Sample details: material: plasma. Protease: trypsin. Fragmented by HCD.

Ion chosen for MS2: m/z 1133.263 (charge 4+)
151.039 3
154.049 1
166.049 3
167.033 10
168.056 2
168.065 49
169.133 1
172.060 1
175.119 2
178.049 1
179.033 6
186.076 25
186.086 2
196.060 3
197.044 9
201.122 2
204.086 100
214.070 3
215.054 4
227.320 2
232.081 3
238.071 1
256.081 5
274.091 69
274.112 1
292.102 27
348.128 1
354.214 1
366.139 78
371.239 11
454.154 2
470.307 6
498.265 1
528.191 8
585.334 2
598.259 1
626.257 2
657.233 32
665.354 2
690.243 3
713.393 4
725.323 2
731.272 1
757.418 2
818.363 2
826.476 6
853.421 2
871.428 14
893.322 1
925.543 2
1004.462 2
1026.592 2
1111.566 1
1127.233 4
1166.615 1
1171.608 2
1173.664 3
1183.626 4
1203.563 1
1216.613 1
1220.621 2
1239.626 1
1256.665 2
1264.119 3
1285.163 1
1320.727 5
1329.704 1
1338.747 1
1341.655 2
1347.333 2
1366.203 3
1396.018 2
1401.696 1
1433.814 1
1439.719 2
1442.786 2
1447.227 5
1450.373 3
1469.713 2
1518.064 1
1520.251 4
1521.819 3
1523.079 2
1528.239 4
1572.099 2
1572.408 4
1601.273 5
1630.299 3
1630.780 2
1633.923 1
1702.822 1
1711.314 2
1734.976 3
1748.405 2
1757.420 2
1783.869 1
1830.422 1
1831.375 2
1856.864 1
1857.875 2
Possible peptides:
1. VSNQTLSLFFTVLQDVPVR carrying about 2367 Da of N-glycan of unsettled composition | 90%
Neutral mass: 4529.023 Da
What each peak is: 168.065: ox HexNAc-2H2O; 175.119: y1; 186.076: ox HexNAc-H2O; 201.122: int(LS); 204.086: ox HexNAc; 274.091: ox NeuAc-H2O; 292.102: ox NeuAc; 354.214: y3-NH3; 366.139: ox HexHexNAc; 371.239: y3; 470.307: y4; 528.191: ox Hex2HexNAc; 585.334: y5; 657.233: ox HexHexNAcNeuAc; 713.393: y6; 826.476: y7; 925.543: y8; 1026.592: y9; 1173.664: y10; 1183.626: Y1++; 1220.621: b11-H2O; 1285.163: Y2++; 1320.727: y11; 1366.203: Y3++; 1433.814: y12; 1447.227: Y4++; 1528.239: Y5++; 1633.923: y14; 1734.976: y15